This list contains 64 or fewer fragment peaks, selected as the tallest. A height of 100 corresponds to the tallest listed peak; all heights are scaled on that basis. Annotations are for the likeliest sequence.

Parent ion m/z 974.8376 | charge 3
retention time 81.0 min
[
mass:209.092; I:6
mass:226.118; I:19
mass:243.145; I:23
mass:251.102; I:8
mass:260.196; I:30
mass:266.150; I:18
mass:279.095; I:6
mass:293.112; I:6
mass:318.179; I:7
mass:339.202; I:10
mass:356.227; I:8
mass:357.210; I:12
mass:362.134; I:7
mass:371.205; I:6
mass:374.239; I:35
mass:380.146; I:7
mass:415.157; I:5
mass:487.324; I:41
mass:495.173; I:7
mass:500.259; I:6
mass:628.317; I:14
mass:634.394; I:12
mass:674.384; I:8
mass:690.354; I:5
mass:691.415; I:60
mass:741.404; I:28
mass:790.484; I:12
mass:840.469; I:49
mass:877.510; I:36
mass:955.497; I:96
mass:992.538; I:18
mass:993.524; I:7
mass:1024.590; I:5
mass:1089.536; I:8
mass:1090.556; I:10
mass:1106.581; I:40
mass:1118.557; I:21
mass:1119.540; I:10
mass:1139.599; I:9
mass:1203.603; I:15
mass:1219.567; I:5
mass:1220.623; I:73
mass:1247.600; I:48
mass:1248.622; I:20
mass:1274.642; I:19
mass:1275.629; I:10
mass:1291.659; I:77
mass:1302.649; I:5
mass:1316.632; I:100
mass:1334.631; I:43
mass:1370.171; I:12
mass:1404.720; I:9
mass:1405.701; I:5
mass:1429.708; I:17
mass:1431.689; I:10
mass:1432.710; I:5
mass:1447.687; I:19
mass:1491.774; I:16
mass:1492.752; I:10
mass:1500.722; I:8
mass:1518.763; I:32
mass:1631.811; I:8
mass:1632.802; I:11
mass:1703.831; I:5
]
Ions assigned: y2 +KL at 260.20, y3 +N at 374.24, y4 +L at 487.32, y5 +F at 634.39, y6 +G at 691.42, y7 +V at 790.48, y8 +S at 877.51, y9 +D at 992.54, y10 +N at 1106.58, y11 +N at 1220.62, y12 +A at 1291.66, y14 +SL at 1491.77, b10 at 1024.59, b14 at 1518.76, y3-H2O at 356.23, y3-NH3 at 357.21, y6-NH3 at 674.38, y11-NH3 at 1203.60, y12-NH3 at 1274.64, internal NK at 243.15, internal DY-CO at 251.10, internal APP at 266.15, internal DY at 279.10, internal YE at 293.11, internal GFL at 318.18, internal YES-H2O at 362.13, internal YES at 380.15, internal ANND at 415.16, internal DYES at 495.17, internal PPAPH at 500.26, internal PPAPHQ at 628.32, internal PHQIVD at 690.35
Possible identities:
* IAPPAPHQIVDYESLANNDSVGFLNKL - 99%
PTMs: none
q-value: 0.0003
Termini: one end was not made by the enzyme
Order taken from the database: I1-V10, D11-E13, K26-L27

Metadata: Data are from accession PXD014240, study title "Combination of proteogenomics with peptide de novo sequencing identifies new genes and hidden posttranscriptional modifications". Sample from Sordaria macrospora. Recorded for this sample: strain: R19027 (wild type); genotype: wild type; genome: PRJNA391581; material: mycelium; time: 7 days; medium: BMM liquid medium; method: trypsin digestion, pH 8. Protein digestion was performed with trypsin.